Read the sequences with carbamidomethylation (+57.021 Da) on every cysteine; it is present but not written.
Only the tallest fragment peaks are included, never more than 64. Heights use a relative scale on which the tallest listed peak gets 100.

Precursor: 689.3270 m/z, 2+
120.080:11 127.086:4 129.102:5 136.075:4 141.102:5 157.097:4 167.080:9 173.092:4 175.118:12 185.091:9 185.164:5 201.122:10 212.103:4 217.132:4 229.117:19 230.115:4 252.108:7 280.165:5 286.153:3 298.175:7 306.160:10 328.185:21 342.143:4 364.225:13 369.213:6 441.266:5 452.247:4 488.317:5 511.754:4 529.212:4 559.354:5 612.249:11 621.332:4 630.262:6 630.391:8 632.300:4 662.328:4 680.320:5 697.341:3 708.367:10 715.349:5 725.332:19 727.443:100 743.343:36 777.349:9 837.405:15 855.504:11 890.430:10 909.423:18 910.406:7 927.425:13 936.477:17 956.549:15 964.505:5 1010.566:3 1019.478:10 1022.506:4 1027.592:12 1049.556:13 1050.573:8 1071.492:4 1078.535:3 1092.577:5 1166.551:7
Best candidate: NPFELDQIDMR
How sure: fairly confident
Competing matches: -
Molecular formula: C59H92N16O20S
Calculated mass: 1376.6395 Da
Error: -0.0 ppm
Intensity explained: 14%
From protein: RING-type domain-containing protein (CELE_T20F5.6, P91482)
Protein's organism: Caenorhabditis elegans
Precursor neutral mass: 1376.639 Da
Order not fixed by the main ion series: Q7-D9
Assigned peaks:
imm F: 120.080
y1: 175.118
b2: 212.103
y2: 306.160
b3-NH3: 342.143
y10^2: 632.300
y5: 662.328
parent-H2O^2: 680.320
y6: 777.349
y7: 890.430
y8: 1019.478
y9: 1166.551

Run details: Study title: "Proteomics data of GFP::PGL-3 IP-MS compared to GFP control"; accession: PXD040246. The biological source of the sample is Caenorhabditis elegans. Experimental condition: material: embryos; treatment: heat stress (26 °C); extract: GFP-Trap immunoprecipitation. Protein digestion was performed with trypsin. Precursors were fragmented using HCD; instrument: Orbitrap Exploris 480.